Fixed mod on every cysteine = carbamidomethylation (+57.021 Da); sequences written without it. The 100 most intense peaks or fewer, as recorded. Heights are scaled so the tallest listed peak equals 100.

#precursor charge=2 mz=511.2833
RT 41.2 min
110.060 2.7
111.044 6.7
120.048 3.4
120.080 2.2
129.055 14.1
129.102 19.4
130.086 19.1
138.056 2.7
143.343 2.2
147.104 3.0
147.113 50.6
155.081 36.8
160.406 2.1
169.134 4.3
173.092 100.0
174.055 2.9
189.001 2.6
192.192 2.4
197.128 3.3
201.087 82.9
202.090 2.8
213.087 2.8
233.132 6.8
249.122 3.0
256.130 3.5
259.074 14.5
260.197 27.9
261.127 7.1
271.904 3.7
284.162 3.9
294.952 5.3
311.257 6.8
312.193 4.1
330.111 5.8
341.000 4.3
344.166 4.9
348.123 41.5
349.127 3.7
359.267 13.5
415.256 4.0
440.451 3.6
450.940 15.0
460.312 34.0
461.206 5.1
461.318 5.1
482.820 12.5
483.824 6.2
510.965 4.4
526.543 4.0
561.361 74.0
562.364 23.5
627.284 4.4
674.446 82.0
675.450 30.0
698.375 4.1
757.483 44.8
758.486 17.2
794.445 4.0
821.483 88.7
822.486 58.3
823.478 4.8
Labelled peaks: 173.09: a2+, 821.48: y7+, 201.09: b2+, 674.45: y6+, 561.36: y5+, 822.49: y7+ isotope, 147.11: y1+, 757.48: y7-CH4SO+, 348.12: b3+, 460.31: y4+, 675.45: y6+ isotope, 260.20: y2+, 562.36: y5+ isotope, 129.10: y1-H2O+, 130.09: y1-NH3+, 758.49: y7-CH4SO+ isotope, 359.27: y3+, 261.13: internal-M(ox)L, 233.13: internal-M(ox)L-CO, 330.11: b3-H2O+, 461.32: y4+ isotope, 461.21: b4+, 698.38: b7-CH4SO+, 415.26: internal-LTTV, 349.13: b3+ isotope, 202.09: b2+ isotope
Top candidate: AEM(ox)LTTVIK [99%]
Modifications: oxidation on M3; Elemental formula: C44H80N10O15S; Monoisotopic mass: 1020.5525 Da; Mass error: -0.5 ppm; Share of listed intensity explained: 80%; Backbone bonds with an ion: 7 of 8; Protein match: Melanoma-associated antigen C3 (MAGEC3, Q8TD91); Protein positions: 480-488; Species: Homo sapiens; Measured neutral mass: 1020.552 Da; Residues the ladder does not order: A1-E2

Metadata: Species: Homo sapiens. The digest was prepared with trypsin. How were the ions fragmented? By HCD.